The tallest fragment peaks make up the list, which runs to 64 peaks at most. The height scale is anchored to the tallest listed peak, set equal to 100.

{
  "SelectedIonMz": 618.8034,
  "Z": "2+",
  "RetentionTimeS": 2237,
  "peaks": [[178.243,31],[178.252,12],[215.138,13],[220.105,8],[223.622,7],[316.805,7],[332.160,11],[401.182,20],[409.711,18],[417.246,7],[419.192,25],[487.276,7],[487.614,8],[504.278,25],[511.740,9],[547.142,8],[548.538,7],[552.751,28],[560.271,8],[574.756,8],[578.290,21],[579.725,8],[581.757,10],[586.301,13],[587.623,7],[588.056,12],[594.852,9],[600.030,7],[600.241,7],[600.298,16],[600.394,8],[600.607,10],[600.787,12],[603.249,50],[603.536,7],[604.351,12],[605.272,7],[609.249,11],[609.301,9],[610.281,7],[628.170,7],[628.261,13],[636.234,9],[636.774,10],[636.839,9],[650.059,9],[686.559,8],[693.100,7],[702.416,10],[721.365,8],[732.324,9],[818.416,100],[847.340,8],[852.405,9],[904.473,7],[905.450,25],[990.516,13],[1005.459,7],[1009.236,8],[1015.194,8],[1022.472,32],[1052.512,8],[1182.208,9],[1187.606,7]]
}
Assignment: SPFSPPSGHQPV (99%)
Elemental formula: C56H81N15O17
Matched intensity: 33%
From protein: Coiled-coil domain-containing protein 9 (CCDC9, Q9Y3X0)
Location: 488-499
Protein's organism: Homo sapiens
Observed mass: 1235.592 Da
Order not fixed by the main ion series: S1-P2, P6-Q10
Explained peaks: y2 +PV (215.138) | y7 (721.365) | y8 +P (818.416) | y8++ (409.711) | y9 +S (905.450) | y10 +F (1052.512) | b3 +SPF (332.160) | b4 +S (419.192) | b10 (1022.472) | b10++ (511.740) | b11++ +P (560.271) | b4-H2O (401.182)

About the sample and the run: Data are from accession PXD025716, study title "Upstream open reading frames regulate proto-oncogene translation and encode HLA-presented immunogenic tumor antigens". The sample analysed here came from Homo sapiens. HLA class I immunoaffinity purification with pan-HLA antibody W6/32 from CD34-enriched progenitor cells; peptides separated on 25 cm PepMap nano-LC column, 90 min gradient, Orbitrap Fusion Lumos, data-dependent top-speed CID, m/z 400–650. Sample details: material: CD34-enriched hematopoietic progenitor cells from mobilized blood; clinical group: benign (no hematological malignancy); extract: HLA class I peptides (W6/32 immunoaffinity); method: nano-LC-MS/MS, Orbitrap Fusion Lumos, CID, positive. No protease digestion was performed before the peptides were measured. The fragments were produced by CID.